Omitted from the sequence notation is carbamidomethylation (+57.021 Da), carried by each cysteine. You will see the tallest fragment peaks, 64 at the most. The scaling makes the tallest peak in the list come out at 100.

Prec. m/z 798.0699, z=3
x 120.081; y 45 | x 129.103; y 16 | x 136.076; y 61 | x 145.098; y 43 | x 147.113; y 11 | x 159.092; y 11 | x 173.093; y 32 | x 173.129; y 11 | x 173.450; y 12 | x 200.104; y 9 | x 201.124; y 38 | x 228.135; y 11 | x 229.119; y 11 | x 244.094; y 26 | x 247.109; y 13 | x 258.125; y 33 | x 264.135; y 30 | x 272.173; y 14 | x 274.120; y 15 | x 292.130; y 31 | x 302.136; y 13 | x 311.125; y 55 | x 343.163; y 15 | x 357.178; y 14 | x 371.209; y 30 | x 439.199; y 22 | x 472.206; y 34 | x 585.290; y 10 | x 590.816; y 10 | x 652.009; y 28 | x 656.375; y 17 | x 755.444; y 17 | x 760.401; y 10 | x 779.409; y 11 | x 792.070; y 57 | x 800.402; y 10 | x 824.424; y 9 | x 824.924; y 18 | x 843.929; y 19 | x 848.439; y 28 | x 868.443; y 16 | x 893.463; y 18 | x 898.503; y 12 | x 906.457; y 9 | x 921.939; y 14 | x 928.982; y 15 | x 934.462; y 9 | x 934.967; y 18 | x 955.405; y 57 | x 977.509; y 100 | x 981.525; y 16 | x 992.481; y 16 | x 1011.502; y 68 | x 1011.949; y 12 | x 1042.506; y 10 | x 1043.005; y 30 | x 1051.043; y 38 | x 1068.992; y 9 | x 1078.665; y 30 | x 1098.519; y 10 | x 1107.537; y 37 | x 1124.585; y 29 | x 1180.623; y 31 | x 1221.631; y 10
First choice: QYFPAVETGLRECVQEGPLAK 90%
Share of listed intensity explained: 38%; Neutral mass: 2391.188 Da; Stretches of unproven order: Q1-Y2, T8-A20
Assigned peaks:
imm(F): 120.081
y1-H2O: 129.103
imm(Y): 136.076
y1: 147.113
y2-NH3: 201.124
a2: 264.135
b2-H2O: 274.120
b2: 292.130
internal-VQE: 357.178
b3: 439.199
y18^3: 652.009
y14^2: 779.409
parent-H2O^3: 792.070
y15^2: 843.929
y16^2: 893.463
y17^2: 928.982
y18^2: 977.509
y19^2: 1051.043

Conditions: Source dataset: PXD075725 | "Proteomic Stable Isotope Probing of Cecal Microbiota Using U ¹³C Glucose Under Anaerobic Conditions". Sample conditions: organism: mouse cecal microbiota; treatment: 100% U-13C glucose labelling; medium: deoxygenated M9 medium with 0.3 g/L sodium thioglycolate; setting: anaerobic incubation. The peptides come from proteins digested with trypsin. The peptide ions were fragmented by HCD; the mass spectrometer was Orbitrap Fusion Lumos.